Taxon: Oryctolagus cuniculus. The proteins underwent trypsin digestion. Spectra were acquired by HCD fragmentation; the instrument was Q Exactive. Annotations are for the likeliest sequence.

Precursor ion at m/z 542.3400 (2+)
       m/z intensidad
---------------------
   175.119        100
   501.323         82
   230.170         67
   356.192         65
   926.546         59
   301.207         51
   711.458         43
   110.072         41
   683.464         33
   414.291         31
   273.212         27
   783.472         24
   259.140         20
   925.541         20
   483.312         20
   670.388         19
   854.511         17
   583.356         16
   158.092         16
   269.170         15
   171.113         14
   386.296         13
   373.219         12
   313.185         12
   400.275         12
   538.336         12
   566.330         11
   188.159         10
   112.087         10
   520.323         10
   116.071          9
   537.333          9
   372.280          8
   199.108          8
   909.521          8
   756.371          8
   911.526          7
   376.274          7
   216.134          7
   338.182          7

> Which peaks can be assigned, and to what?
175.119 [y1 +R] | 373.219 [y3 +PT] | 583.356 [y5 +PL] | 670.388 [y6 +S] | 783.472 [y7 +L] | 301.207 [b1 +[TMT6plex]-A] | 414.291 [b2 +L] | 501.323 [b3 +S] | 711.458 [b5 +PL] | 158.092 [y1-NH3] | 259.140 [y2-NH3] | 356.192 [y3-NH3] | 566.330 [y5-NH3] | 483.312 [b3-H2O] | 273.212 [a1] | 386.296 [a2] | 683.464 [a5] | 171.113 [internal PT-CO] | 199.108 [internal PT] | 112.087 [imm. R-NH3] | 230.170 [whole tag]

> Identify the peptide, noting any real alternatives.
[TMT6plex]-ALSPLPTR
ID confidence: 0.98

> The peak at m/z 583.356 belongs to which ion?
The annotation at m/z 583.356 is y5, which stands for the last 5 residues (PLPTR), charge 1+.